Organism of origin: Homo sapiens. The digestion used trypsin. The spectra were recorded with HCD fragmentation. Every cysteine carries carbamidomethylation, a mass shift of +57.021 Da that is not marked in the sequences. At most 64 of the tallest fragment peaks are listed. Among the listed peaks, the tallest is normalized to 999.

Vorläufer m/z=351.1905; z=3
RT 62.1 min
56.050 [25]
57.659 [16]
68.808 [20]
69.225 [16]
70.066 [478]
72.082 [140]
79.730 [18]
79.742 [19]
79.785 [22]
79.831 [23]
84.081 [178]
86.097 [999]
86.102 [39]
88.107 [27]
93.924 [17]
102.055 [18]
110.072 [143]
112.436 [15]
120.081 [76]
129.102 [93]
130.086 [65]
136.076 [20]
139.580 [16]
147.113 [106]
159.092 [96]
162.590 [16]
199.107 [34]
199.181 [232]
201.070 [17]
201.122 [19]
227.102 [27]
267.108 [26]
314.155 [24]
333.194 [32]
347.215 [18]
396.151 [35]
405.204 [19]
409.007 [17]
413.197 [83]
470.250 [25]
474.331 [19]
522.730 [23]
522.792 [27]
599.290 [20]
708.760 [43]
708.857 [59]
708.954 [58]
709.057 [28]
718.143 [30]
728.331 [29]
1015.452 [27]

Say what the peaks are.
y1 147.113
y2 333.194
y3 470.250
y4 599.290
y5 728.331
y6^2+ 413.197
y1-H2O 129.102
y1-NH3 130.086
a2 199.181
int. PE-CO 199.107
int. PE 227.102
int. EH 267.108
int. EEH 396.151
imm(P) 70.066
imm(K-NH3) 84.081
imm(L/I) 86.097
imm(E) 102.055
imm(H) 110.072
imm(W) 159.092

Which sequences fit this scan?
  LLPEEHWK (secure)

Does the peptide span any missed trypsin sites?
No site was missed.